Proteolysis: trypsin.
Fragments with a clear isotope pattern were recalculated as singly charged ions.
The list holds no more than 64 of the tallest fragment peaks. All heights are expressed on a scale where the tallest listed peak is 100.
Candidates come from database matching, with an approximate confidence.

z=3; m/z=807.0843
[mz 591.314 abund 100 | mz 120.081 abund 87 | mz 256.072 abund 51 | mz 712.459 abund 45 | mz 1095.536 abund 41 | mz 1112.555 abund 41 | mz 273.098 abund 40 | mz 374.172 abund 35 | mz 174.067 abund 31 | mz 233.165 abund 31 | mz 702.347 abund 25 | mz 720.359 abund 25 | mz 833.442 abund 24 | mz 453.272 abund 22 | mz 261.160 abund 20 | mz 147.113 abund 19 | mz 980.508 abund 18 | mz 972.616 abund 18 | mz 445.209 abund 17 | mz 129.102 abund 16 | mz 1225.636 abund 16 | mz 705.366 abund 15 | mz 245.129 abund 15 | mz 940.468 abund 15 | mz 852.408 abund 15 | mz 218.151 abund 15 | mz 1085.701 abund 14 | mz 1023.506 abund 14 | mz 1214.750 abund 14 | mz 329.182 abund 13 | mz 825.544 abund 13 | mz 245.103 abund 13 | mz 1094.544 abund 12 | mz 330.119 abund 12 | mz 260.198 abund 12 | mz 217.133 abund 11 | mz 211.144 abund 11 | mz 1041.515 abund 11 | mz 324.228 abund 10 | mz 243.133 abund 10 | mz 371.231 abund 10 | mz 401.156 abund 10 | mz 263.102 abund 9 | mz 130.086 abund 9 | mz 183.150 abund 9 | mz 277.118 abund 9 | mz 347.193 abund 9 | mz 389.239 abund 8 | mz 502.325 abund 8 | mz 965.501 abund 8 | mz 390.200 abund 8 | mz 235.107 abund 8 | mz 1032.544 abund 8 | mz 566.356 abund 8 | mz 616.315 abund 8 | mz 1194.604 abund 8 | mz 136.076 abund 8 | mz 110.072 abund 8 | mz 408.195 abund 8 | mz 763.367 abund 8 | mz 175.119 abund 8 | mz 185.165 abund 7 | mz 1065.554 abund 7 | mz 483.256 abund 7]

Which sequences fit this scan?
  FLM[+15.9949]PQHGITALVDFIEPFEAK - 99%

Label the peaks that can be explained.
{"H immonium": 110.072, "F immonium": 120.081, "y1-H2O": 129.102, "y1-NH3": 130.086, "y1": 147.113, "internal PF-CO": 217.133, "y2": 218.151, "a2": 233.165, "internal DF-CO": 235.107, "internal IE": 243.133, "internal PF": 245.129, "b2": 261.160, "internal DF": 263.102, "internal FE": 277.118, "y3-H2O": 329.182, "y3": 347.193, "internal EPF": 374.172, "internal FIE": 390.200, "b3": 408.195, "internal PFEA": 445.209, "y5": 591.314, "y6-H2O": 702.347, "y6": 720.359, "y7": 833.442, "b8": 940.468, "y8": 980.508, "b9-H2O": 1023.506, "b9": 1041.515, "b10-H2O": 1094.544, "y9": 1095.536, "b10": 1112.555, "y10": 1194.604, "b11": 1225.636}

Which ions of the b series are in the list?
b2, b3, b8, b9, b10 and b11.